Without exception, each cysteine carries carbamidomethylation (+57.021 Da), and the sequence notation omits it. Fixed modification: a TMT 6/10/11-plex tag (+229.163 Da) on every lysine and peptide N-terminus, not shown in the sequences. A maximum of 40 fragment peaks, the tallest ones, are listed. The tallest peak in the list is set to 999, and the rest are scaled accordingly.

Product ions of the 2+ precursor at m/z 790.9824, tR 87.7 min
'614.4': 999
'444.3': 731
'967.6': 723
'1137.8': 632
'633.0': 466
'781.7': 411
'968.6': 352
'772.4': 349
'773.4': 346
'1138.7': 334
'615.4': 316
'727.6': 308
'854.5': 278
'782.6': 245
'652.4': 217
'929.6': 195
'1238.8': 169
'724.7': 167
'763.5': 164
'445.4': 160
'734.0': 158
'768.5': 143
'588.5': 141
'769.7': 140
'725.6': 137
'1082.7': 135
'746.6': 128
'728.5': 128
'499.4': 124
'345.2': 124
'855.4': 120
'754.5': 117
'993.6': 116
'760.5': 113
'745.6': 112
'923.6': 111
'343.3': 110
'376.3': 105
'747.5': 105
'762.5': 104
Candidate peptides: {"LGVDLPVVDLGVR": "99%"}
PTMs: only the fixed ones | Matched intensity: 61% | Bond coverage: 6 of 12 | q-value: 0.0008 | Protein: Thioesterase domain-containing protein (Synpcc7942_0701, Q31QD6) | Position in protein: 62-74 | Termini: one end was not made by the enzyme | Order not shown by the fragments: G2-V3, P6-V7, V8-D9, L10-R13
Marked peaks:
343.3: b1+
444.3: y4+
445.4: y4+ isotope
499.4: b3+
614.4: b4+
615.4: b4+ isotope
727.6: b5+
728.5: b5+ isotope
781.7: p-H2O++
854.5: y8+
855.4: y8+ isotope
923.6: b7+
967.6: y9+
968.6: y9+ isotope
1082.7: y10+
1137.8: b9+
1138.7: b9+ isotope
1238.8: y12+

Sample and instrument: The analysed material came from Synechococcus elongatus PCC 7942 = FACHB-805. Recorded for this sample: strain: PCC 7942; time: dawn; extract: soluble supernatant fraction. Enzyme: trypsin. Instrument used: Orbitrap Fusion Lumos. Fragmentation used: CID. Fragments were measured at unit resolution, so match them within 0.5 m/z.